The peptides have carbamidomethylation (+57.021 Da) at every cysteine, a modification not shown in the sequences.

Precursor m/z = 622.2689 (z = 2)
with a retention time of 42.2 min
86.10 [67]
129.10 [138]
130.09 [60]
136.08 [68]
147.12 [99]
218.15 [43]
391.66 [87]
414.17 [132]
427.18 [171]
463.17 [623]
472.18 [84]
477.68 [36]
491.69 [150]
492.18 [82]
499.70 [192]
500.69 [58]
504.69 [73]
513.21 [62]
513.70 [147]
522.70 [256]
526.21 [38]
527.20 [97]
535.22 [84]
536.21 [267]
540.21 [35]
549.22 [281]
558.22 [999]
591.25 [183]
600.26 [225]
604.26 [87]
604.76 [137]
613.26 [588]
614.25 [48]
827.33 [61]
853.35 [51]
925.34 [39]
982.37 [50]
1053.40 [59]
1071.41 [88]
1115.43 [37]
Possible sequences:
  AAYFGVYDTAK and a calcium ion in place of two protons (+37.947 Da), position not fixed by the fragments | 0.40
  anything else | 0.60
Neutral mass: 1242.523 Da
Matched peaks: 147.12 -> y1 | 218.15 -> y2 | 472.18 -> y4 | 925.34 -> b8 | 613.26 -> p-H2O^2 | 136.08 -> imm Y

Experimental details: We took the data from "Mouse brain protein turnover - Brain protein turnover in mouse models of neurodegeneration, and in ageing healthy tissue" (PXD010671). The sample was sourced from Mus musculus. Experimental condition: medium: heavy lysine (13C6-lysine) diet. Digestion was done with trypsin. Instrument: Q Exactive; fragmentation: HCD.